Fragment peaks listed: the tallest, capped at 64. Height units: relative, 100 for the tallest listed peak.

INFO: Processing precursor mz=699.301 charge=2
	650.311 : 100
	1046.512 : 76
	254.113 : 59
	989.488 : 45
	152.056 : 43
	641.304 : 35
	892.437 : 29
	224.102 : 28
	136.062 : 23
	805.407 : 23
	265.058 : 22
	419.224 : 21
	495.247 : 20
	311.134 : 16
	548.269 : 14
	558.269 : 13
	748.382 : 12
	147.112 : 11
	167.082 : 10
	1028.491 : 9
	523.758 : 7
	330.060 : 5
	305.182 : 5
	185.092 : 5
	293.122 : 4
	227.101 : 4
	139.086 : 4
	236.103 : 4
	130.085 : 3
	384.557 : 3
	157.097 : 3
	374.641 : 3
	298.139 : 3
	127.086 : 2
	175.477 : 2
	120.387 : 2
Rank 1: S(+79.97)PSGPSGSLENGTK
Confidence in the match: moderate
Not ruled out: SPS(+79.97)GPSGSLENGTK, very weak
Organism: Homo sapiens
Assignments (best match):
	650.311 : 100 "prec-H3PO4++"
	1046.512 : 76 "y11+"
	254.113 : 59 "b3-H3PO4+"
	989.488 : 45 "y10+"
	152.056 : 43 "unknown"
	641.304 : 35 "unknown"
	892.437 : 29 "y9+"
	224.102 : 28 "unknown"
	136.062 : 23 "unknown"
	805.407 : 23 "y8+"
	265.058 : 22 "b2+"
	419.224 : 21 "y4+"
	495.247 : 20 "y10++"
	311.134 : 16 "b4-H3PO4+"
	548.269 : 14 "y5+"
	558.269 : 13 "y12-H2O++"
	748.382 : 12 "y7+"
	147.112 : 11 "y1+"
	167.082 : 10 "b2-H3PO4+"
	1028.491 : 9 "y11-H2O+"
	523.758 : 7 "y11++"
	330.060 : 5 "unknown"
	305.182 : 5 "y3+"
	185.092 : 5 "internal PS"
	293.122 : 4 "unknown"
	227.101 : 4 "unknown"
	139.086 : 4 "unknown"
	236.103 : 4 "unknown"
	130.085 : 3 "y1-NH3+"
	384.557 : 3 "unknown"
	157.097 : 3 "internal PS-CO"
	374.641 : 3 "unknown"
	298.139 : 3 "unknown"
	127.086 : 2 "unknown"
	175.477 : 2 "unknown"
	120.387 : 2 "unknown"

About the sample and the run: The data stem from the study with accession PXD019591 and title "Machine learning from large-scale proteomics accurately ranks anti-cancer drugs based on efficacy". The analysed material came from Homo sapiens. Conditions of this sample: material: cancer cell line. Cleaved with trypsin. Data acquired on Q Exactive Plus.